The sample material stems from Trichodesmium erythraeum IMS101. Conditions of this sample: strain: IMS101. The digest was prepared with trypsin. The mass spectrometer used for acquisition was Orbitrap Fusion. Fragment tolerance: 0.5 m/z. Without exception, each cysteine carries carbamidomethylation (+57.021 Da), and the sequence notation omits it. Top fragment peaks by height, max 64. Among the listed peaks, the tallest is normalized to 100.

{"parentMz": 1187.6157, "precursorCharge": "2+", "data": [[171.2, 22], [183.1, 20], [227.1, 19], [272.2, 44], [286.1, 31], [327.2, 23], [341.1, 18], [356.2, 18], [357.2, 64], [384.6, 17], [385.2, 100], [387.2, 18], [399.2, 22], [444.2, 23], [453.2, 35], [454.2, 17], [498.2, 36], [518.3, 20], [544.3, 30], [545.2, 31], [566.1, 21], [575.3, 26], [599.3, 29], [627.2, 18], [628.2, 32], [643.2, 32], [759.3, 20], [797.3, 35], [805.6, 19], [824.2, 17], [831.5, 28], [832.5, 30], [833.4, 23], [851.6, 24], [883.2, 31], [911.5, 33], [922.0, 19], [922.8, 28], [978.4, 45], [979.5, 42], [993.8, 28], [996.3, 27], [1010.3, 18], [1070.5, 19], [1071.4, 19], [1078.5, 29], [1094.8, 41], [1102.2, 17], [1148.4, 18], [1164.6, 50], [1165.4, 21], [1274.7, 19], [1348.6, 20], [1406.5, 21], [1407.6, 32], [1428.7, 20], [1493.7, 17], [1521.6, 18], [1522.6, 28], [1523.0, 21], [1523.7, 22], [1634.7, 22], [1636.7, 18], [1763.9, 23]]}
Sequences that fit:
1) IGDVIIEIDNQSVFSAEQLQR (99%)
PTMs: none | Molecular formula: C103H168N28O36 | Mass error: -0.3 ppm | Share of listed intensity explained: 31% | Bond coverage: 11 of 20 | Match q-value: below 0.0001 | Source protein: Peptidase S1 and S6, chymotrypsin/Hap (Tery_3517, Q10YR7) | Location: 351-371 | Organism: Trichodesmium erythraeum
Interpreted peaks: 385.2 = b4; 357.2 = a4; 1164.6 = y10; 978.4 = y8; 498.2 = b5; 286.1 = b3; 544.3 = y4; 831.5 = y7; 1763.9 = y15; 171.2 = b2; 399.2 = y3-NH3; 1634.7 = y14; 1165.4 = y10 isotope; 1274.7 = y11-H2O; 1521.6 = y13